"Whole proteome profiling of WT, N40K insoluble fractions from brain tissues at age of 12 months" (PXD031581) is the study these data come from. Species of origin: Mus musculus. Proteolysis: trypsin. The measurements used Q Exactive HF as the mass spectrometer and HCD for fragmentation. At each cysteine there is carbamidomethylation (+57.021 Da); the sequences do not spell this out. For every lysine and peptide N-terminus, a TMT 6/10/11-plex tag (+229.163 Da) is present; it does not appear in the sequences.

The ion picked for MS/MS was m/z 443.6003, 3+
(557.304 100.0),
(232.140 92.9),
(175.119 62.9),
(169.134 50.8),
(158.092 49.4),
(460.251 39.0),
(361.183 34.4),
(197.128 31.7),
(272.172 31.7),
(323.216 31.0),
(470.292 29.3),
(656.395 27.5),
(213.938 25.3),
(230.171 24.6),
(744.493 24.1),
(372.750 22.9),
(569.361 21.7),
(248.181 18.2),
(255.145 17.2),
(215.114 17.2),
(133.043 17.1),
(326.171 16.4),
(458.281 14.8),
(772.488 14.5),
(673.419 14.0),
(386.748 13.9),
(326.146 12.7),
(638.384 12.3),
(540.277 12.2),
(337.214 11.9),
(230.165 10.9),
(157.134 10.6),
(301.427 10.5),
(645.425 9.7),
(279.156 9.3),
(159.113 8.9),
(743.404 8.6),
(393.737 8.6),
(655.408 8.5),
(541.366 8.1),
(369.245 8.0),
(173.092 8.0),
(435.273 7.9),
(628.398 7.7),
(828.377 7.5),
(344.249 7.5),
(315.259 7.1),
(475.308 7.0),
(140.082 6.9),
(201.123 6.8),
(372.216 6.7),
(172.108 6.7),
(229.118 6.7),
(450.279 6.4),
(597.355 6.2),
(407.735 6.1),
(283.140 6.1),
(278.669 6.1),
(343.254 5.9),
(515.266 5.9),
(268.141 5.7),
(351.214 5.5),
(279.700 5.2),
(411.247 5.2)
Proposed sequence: RTVSVPVEGR, probability 99%
Molecular formula: C54[13C]4H102N17[15N]O17
Matched intensity: 65%
Bond coverage: 7 of 9
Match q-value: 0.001
Protein: Ras/Rap GTPase-activating protein SynGAP (Syngap1, F6SEU4)
Residues: 84-93
Measured neutral mass: 1327.779 Da
Fragment annotation:
(557.304 100.0) <y5>,
(232.140 92.9) <y2>,
(175.119 62.9) <y1>,
(169.134 50.8) <int VP-CO>,
(158.092 49.4) <y1-NH3>,
(460.251 39.0) <y4>,
(361.183 34.4) <y3>,
(197.128 31.7) <int VP>,
(272.172 31.7) <n/a>,
(323.216 31.0) <n/a>,
(470.292 29.3) <b2-NH3>,
(656.395 27.5) <b4-NH3>,
(213.938 25.3) <n/a>,
(230.171 24.6) <intact tag>,
(744.493 24.1) <a5>,
(372.750 22.9) <n/a>,
(569.361 21.7) <b3-NH3>,
(248.181 18.2) <n/a>,
(255.145 17.2) <n/a>,
(215.114 17.2) <y2-NH3>,
(133.043 17.1) <n/a>,
(326.171 16.4) <int PVE>,
(458.281 14.8) <n/a>,
(772.488 14.5) <b5>,
(673.419 14.0) <b4>,
(386.748 13.9) <b5++>,
(326.146 12.7) <n/a>,
(638.384 12.3) <n/a>,
(540.277 12.2) <y5-NH3>,
(337.214 11.9) <b4++>,
(230.165 10.9) <n/a>,
(157.134 10.6) <n/a>,
(301.427 10.5) <n/a>,
(645.425 9.7) <a4>,
(279.156 9.3) <y5++>,
(159.113 8.9) <n/a>,
(743.404 8.6) <y7>,
(393.737 8.6) <n/a>,
(655.408 8.5) <b4-H2O>,
(541.366 8.1) <n/a>,
(369.245 8.0) <n/a>,
(173.092 8.0) <n/a>,
(435.273 7.9) <b6++>,
(628.398 7.7) <n/a>,
(828.377 7.5) <n/a>,
(344.249 7.5) <n/a>,
(315.259 7.1) <n/a>,
(475.308 7.0) <n/a>,
(140.082 6.9) <n/a>,
(201.123 6.8) <int TV>,
(372.216 6.7) <n/a>,
(172.108 6.7) <n/a>,
(229.118 6.7) <int VE>,
(450.279 6.4) <n/a>,
(597.355 6.2) <n/a>,
(407.735 6.1) <n/a>,
(283.140 6.1) <n/a>,
(278.669 6.1) <n/a>,
(343.254 5.9) <n/a>,
(515.266 5.9) <n/a>,
(268.141 5.7) <n/a>,
(351.214 5.5) <n/a>,
(279.700 5.2) <n/a>,
(411.247 5.2) <n/a>